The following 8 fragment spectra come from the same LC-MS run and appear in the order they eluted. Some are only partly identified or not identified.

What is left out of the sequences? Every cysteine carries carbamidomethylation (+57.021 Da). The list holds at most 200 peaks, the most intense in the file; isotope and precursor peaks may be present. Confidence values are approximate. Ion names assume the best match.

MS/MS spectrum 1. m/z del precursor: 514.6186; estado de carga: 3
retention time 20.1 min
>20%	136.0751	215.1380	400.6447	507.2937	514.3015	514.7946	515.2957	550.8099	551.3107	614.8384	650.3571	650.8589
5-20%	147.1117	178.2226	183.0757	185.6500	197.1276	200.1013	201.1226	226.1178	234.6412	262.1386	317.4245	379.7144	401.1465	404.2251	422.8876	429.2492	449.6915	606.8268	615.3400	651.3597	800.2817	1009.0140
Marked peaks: 650.3571 y13(2+), 550.8099 y11(2+), 551.3107 y11(2+) 13C, 650.8589 y13(2+) 13C, 614.8384 y12(2+), 507.2937 y10(2+), 215.1380 a2, 615.3400 y12(2+) 13C, 651.3597 y13(2+) 13C2, 429.2492 y8(2+), 200.1013 int(AQ), 379.7144 y7(2+)
What it could be:
#1 EIAQSGVVSVSRGPR (prob. 0.90)

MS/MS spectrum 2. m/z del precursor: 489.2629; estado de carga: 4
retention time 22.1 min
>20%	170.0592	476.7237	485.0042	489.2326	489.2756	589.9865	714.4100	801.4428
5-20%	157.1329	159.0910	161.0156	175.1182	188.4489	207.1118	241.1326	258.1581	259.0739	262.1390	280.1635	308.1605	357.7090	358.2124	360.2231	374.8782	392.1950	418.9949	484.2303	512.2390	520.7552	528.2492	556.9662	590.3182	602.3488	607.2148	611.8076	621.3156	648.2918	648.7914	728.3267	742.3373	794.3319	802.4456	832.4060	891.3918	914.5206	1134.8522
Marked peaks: 589.9865 y17(3+), 801.4428 y8, 485.0042 p-17(4+), 476.7237 b8-17(2+), 714.4100 y7, 360.2231 y4, 159.0910 imm(W), 590.3182 y17(3+) 13C, 374.8782 y11(3+), 512.2390 b9-17(2+), 357.7090 y7(2+), 520.7552 b9(2+), 556.9662 y16(3+), 611.8076 b11-18(2+), 832.4060 b7, 914.5206 y9, 358.2124 y7(2+) 13C, 802.4456 y8 13C, 258.1581 a2
What it could be:
#1 WVDRFAGHAISPEKAAAK (prob. 0.90)

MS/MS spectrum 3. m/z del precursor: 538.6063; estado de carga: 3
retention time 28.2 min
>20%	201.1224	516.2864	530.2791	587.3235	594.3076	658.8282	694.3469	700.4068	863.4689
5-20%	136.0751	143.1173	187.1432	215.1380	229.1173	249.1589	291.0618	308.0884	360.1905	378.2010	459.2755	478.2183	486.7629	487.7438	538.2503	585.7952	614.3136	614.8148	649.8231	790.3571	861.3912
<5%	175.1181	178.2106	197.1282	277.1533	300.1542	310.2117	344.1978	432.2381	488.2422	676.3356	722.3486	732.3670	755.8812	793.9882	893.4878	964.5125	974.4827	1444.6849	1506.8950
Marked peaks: 863.4689 b10-18, 585.7952 y12(2+), 136.0751 imm(Y), 790.3571 y8, 143.1173 a2, 861.3912 y9, 614.8148 y13(2+) 13C, 487.7438 y10(2+), 614.3136 y13(2+), 974.4827 y10, 175.1181 y1, 722.3486 y15(2+), 488.2422 y10(2+) 13C
What it could be:
#1 GLTDGPVLAGGHSYGGR (prob. 0.90)

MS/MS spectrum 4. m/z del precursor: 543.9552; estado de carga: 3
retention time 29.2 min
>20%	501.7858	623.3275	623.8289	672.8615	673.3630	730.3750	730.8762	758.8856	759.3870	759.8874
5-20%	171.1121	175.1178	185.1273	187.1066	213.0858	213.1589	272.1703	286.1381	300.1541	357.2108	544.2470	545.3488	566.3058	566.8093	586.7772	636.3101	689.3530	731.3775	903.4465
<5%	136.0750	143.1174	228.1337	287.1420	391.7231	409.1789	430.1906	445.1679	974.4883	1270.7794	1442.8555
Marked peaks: 758.8856 y13(2+), 759.3870 y13(2+) 13C, 623.3275 y10(2+), 672.8615 y11(2+), 730.3750 y12(2+), 623.8289 y10(2+) 13C, 673.3630 y11(2+) 13C, 730.8762 y12(2+) 13C, 759.8874 y13(2+) 13C2, 501.7858 y8(2+), 286.1381 b3, 175.1178 y1, 566.3058 y9(2+), 731.3775 y12(2+) 13C2, 171.1121 b2, 566.8093 y9(2+) 13C, 143.1174 a2, 287.1420 b3 13C
What it could be:
#1 LGDVNETQIDRITR (prob. 0.99)
Apparently also in the isolation window: LADVADTLNR/2 at m/z 544.29, with 185.1273 b2, 300.1541 b3, 689.3530 y6, 903.4465 y8, 974.4883 y9

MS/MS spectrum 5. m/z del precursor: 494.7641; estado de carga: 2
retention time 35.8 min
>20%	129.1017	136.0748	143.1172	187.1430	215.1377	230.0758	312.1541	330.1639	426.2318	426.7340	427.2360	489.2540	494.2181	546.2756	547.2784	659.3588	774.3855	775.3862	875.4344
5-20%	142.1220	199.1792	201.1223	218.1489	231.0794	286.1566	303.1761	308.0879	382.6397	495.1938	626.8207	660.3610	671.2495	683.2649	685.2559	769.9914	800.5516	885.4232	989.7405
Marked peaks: 546.2756 y5, 774.3855 y7, 187.1430 a2, 659.3588 y6, 330.1639 b3, 215.1377 b2, 775.3862 y7 13C, 875.4344 y8, 312.1541 b3-18, 489.2540 y4, 547.2784 y5 13C, 660.3610 y6 13C, 303.1761 y3
What it could be:
#1 LTDLGWGAR (prob. 0.99)

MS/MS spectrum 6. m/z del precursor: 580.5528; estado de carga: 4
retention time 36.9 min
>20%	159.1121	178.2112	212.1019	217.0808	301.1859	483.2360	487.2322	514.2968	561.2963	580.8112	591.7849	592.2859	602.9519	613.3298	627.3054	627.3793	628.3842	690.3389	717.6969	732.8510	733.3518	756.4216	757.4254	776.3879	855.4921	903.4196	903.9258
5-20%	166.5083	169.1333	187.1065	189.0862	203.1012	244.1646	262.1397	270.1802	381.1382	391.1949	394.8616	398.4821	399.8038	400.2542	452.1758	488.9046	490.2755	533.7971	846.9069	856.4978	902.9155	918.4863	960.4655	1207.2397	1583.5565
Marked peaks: 756.4216 y7, 627.3793 y6, 732.8510 b13(2+), 514.2968 y5, 733.3518 b13(2+) 13C, 757.4254 y7 13C, 628.3842 y6 13C, 301.1859 y3, 855.4921 y8, 627.3054 b11(2+), 717.6969 y19(3+), 244.1646 y2, 400.2542 y4, 488.9046 b13(3+), 533.7971 y10(2+), 856.4978 y8 13C, 846.9069 b15(2+), 960.4655 b17(2+)
What it could be:
#1 APGWYHNLKADPNVEINVGPK (prob. 0.90)

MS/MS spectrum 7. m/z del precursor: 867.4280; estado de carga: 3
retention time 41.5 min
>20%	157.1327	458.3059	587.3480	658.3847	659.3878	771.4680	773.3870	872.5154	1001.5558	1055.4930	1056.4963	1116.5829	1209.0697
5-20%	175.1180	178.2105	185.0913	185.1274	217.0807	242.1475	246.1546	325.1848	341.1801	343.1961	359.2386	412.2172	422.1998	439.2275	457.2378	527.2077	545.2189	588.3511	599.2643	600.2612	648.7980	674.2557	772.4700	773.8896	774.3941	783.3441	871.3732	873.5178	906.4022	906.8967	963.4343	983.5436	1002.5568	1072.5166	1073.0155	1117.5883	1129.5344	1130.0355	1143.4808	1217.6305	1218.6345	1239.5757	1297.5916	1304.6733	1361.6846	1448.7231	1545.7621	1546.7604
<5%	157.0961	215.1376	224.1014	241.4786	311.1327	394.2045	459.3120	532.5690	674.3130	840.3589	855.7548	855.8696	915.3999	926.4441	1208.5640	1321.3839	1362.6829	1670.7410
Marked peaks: 658.3847 y6, 1055.4930 b10, 771.4680 y7, 872.5154 y8, 587.3480 y5, 1116.5829 y10, 1001.5558 y9, 659.3878 y6 13C, 458.3059 y4, 157.1327 a2, 1056.4963 b10 13C, 773.3870 y15(2+), 873.5178 y8 13C, 1072.5166 y20(2+), 773.8896 y15(2+) 13C, 772.4700 y7 13C, 246.1546 y2, 1217.6305 y11, 185.1274 b2, 599.2643 int(PDKEE), 1002.5568 y9 13C, 1117.5883 y10 13C, 359.2386 y3, 457.2378 b5, 439.2275 b5-18, 1545.7621 y15, 175.1180 y1, 1073.0155 y20(2+) 13C, 588.3511 y5 13C, 545.2189 int(PSGSTD), 983.5436 y9-18, 1218.6345 y11 13C, 1546.7604 y15 13C, 906.4022 b18-18(2+), 341.1801 int(PDK), 242.1475 b3, 325.1848 b4-18, 1448.7231 y14, 343.1961 b4, 774.3941 y15(2+) 13C2, 1129.5344 y21(2+), 217.0807 int(TD), 1130.0355 y21(2+) 13C, 906.8967 b18-18(2+) 13C, 1304.6733 y12, 1239.5757 b12, 185.0913 int(PS), 1361.6846 y13, 963.4343 b19-17(2+), 648.7980 b13(2+), 926.4441 b9, 915.3999 b18(2+), 855.8696 b17-18(2+), 459.3120 y4 13C, 157.0961 int(PS-28), 1208.5640 y23(2+), 1362.6829 y13 13C, 215.1376 int(TL)
What it could be:
#1 ALGTNPDKEEPSGSTDETLAEVIAR (prob. 0.99)

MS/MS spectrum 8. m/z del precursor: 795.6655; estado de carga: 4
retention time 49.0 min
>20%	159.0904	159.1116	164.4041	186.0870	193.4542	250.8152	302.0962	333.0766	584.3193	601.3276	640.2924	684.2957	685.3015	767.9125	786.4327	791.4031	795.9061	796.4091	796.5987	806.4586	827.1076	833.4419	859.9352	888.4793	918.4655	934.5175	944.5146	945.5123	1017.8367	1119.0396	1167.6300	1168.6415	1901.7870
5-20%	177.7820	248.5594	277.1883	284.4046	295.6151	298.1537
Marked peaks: 1167.6300 y12, 791.4031 p-17(4+), 786.4327 y7, 767.9125 y16(2+), 1168.6415 y12 13C, 584.3193 y12(2+), 684.2957 b6-18, 159.0904 imm(W), 302.0962 b3
What it could be:
#1 DGEITWPPPPVQVSAAPAAQPAAAAPGVKEEK (prob. 0.60)
#2 anything else (prob. 0.40)

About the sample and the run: Sample origin: Mycolicibacterium smegmatis. Experimental condition: material: cells; genotype: ApeB-FLAG; treatment: anhydrotetracycline induction; dose: 10 ng/mL anhydrotetracycline; time: stationary phase (24 h); medium: Middlebrook 7H9 with 0.2% glycerol and 0.05% Tween 80; extract: anti-FLAG immunoprecipitation eluate. Proteins were digested with trypsin. MS/MS on Orbitrap Fusion Lumos, fragmentation by HCD.